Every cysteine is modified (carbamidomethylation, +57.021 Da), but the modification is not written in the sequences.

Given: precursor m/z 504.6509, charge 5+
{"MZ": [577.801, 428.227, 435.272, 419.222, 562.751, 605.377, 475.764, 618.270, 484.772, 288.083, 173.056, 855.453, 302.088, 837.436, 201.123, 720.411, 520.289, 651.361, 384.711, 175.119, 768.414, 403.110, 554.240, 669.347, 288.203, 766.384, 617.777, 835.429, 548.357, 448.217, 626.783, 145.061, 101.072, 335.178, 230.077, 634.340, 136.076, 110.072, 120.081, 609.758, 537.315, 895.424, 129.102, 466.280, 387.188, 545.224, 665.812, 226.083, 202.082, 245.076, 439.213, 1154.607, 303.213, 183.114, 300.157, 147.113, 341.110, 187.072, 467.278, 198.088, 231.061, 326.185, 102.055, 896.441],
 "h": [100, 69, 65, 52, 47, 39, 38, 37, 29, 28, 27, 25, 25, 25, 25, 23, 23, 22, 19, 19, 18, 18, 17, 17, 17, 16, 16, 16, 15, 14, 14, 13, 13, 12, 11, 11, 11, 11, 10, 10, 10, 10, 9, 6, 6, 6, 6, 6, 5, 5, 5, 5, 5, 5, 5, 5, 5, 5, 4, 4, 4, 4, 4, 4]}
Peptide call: HRVFEVSLADLQNDEDNAYRK - 99%
PTMs: none
Elemental formula: C108H167N33O37
Share of listed intensity explained: 69%
Bonds covered: 15 of 20
Source protein: Small ribosomal subunit protein eS1y (RPS3AB, Q42262)
Protein's organism: Arabidopsis thaliana
Residues the ladder does not order: H1-E5, N13-D14
What each peak is:
- 577.801: b10^2+
- 428.227: b7^2+
- 419.222: b7-H2O^2+
- 562.751: y9^2+
- 475.764: b8-H2O^2+
- 618.270: y10-NH3^2+
- 484.772: b8^2+
- 855.453: b7
- 837.436: b7-H2O
- 201.123: internal SL
- 520.289: b9^2+
- 651.361: y5
- 384.711: b6^2+
- 768.414: b6
- 554.240: y9-NH3^2+
- 669.347: b5
- 766.384: y6
- 617.777: y10-H2O^2+
- 448.217: y7^2+
- 626.783: y10^2+
- 101.072: imm Q
- 335.178: b5^2+
- 230.077: internal ND
- 634.340: b11^2+
- 136.076: imm Y
- 110.072: imm H
- 120.081: imm F
- 537.315: y4
- 895.424: y7
- 129.102: y1-H2O
- 466.280: y3
- 387.188: internal SLAD
- 202.082: internal ND-CO
- 245.076: internal DE
- 439.213: y7-H2O^2+
- 1154.607: b10
- 303.213: y2
- 183.114: internal SL-H2O
- 300.157: internal LAD
- 147.113: y1
- 187.072: internal AD
- 326.185: y5^2+
- 102.055: imm E

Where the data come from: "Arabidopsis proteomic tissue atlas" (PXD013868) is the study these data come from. Derived from Arabidopsis thaliana. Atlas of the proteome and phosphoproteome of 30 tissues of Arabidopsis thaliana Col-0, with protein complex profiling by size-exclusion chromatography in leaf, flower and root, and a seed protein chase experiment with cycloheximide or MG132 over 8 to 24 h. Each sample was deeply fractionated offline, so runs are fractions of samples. Recorded for this sample: strain: Columbia-0; genotype: wild type. Protein digestion was performed with trypsin. The fragmentation method was HCD, and the measurements were made on Q Exactive HF.